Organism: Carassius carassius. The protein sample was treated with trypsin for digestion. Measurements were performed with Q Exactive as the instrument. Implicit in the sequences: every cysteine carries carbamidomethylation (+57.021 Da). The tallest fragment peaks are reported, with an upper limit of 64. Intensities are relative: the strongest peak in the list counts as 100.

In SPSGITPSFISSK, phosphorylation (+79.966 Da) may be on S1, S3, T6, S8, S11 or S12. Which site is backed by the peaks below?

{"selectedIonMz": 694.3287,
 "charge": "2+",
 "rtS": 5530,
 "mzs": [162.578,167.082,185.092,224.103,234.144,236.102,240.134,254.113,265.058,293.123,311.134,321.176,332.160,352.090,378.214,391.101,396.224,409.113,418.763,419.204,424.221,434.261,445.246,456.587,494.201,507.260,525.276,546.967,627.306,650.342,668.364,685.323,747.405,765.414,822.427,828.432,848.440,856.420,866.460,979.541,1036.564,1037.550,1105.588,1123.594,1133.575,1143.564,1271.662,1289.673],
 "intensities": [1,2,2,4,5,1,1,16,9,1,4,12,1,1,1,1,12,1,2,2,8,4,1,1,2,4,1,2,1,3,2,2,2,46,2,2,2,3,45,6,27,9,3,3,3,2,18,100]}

The assignment to S1 agrees with b2 at 265.058 and y11 at 1123.594, while the assignment to S3 does not. S1 fits b2 at 265.058, y8 at 866.460 and y10 at 1036.564; the alternative, T6, fails to. Ion evidence (y7 at 765.414, y8 at 866.460 and y10 at 1036.564) fits S1, not S8. The site turns out to be S1: S(ph)PSGITPSFISSK.

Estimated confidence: 99%
Peaks accounted for:
y7	765.414
y8	866.460
y10	1036.564
b3-H3PO4	254.113
y3	321.176
b2	265.058
b5-H3PO4	424.221
y9	979.541
y2	234.144
y4	434.261
b4-H3PO4	311.134
b9-H3PO4	856.420
y6-H2O	650.342
y11	1123.594
y11-H2O	1105.588
precursor-H2O++	685.323
b2-H3PO4	167.082
y7-H2O	747.405
b12-H3PO4	1143.564
y6	668.364
int PS	185.092
y8-H2O	848.440
int PSFI	445.246
b4-H2O	391.101
int PSF	332.160
b3	352.090
b4	409.113